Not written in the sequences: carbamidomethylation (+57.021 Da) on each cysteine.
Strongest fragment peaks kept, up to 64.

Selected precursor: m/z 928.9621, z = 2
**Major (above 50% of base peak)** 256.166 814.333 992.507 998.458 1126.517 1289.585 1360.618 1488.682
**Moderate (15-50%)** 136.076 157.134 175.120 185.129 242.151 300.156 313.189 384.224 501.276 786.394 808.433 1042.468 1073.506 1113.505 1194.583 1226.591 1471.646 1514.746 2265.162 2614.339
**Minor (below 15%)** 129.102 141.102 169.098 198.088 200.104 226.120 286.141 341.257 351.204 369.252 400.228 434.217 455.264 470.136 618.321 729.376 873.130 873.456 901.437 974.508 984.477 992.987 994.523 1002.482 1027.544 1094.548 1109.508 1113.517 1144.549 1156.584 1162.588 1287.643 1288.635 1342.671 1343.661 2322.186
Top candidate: AIAIQAYQALGCYGMAR, confident, 99%
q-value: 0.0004 | Source protein: D-alanine--D-alanine ligase (ddlA, A0A7H8UK63) | Protein positions: 284-300 | Species: Enterobacter cloacae
Fragment assignments:
m/z 136.076: Imm-Y
m/z 157.134: a(2)
m/z 175.120: y(1)
m/z 185.129: b(2)
m/z 200.104: int QA
m/z 242.151: int IQ
m/z 256.166: b(3)
m/z 313.189: int AIQ
m/z 341.257: a(4)
m/z 369.252: b(4)
m/z 384.224: int AIQA
m/z 434.217: y(4)
m/z 814.333: y(7)
m/z 998.458: y(9)
m/z 1126.517: y(10)
m/z 1289.585: y(11)
m/z 1360.618: y(12)
m/z 1471.646: y(13)-NH3
m/z 1488.682: y(13)

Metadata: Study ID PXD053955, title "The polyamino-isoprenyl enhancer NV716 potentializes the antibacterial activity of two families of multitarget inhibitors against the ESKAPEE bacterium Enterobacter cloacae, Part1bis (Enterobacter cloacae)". The sample was obtained from Enterobacter cloacae. Protease: trypsin. Acquisition was done on Q Exactive Plus. Processing: isotope clusters collapsed and converted to charge 1; other peaks left as measured.